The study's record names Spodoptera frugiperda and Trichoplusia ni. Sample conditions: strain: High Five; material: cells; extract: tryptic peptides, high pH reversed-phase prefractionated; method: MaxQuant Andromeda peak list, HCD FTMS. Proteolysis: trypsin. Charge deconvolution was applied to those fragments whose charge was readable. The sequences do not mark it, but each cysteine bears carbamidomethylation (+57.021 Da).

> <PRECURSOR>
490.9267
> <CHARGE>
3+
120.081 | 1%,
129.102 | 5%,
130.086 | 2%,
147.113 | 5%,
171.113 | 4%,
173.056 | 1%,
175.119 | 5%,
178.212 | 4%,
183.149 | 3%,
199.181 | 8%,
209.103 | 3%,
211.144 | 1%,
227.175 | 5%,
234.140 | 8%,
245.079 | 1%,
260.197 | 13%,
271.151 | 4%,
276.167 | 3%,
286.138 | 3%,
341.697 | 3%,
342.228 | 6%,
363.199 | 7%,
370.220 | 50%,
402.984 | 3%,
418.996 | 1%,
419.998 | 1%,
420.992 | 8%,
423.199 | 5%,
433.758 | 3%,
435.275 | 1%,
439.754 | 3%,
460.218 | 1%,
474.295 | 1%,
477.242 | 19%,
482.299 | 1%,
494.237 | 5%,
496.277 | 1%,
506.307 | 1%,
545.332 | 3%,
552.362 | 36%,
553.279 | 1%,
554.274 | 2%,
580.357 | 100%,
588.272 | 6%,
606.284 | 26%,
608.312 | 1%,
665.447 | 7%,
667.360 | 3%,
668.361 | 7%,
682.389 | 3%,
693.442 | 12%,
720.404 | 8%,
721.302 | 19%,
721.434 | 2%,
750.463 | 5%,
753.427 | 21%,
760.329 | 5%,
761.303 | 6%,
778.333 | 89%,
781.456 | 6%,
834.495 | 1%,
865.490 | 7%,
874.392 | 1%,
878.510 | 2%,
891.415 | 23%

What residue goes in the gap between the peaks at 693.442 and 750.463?
It works out to 57.021, which fits glycine (G) (residue mass 57.021).

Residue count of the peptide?
Its length is 13 residues.

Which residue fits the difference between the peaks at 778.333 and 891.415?
The spacing of 113.082 matches leucine or isoleucine (L/I), whose residue mass is 113.084.

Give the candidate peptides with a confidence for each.
RNVPLLGDENSTR
Conf.: almost certain

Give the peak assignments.
171.11 LG internal, 173.06 GD internal, 175.12 y1, 183.15 PL-28 internal, 199.18 LL-28 internal, 211.14 PL internal, 227.18 LL internal, 234.14 b4^2, 245.08 DE internal, 271.15 b2, 276.17 y2, 286.14 LGD internal, 342.23 a3, 363.20 y3, 370.22 b3, 460.22 y4-17, 477.24 y4, 494.24 y9-17^2, 496.28 PLLGD internal, 552.36 a5, 580.36 b5, 588.27 y5-18, 606.28 y5, 665.45 a6, 693.44 b6, 750.46 b7, 760.33 y7-18, 761.30 y7-17, 778.33 y7, 865.49 b8, 874.39 y8-17, 891.42 y8

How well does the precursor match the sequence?
Referenced to the computed m/z of 490.9268, the error is -0.3 ppm.

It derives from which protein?
DnaJ homolog subfamily C member 2 (SFRICE003487.2, A0A2H1VI51, Spodoptera frugiperda), residues 187 to 199; the same sequence is also encoded elsewhere (other genes: 2).

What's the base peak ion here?
The signal at m/z 580.357 corresponds to b5, namely the first 5 residues (RNVPL), charge 1+.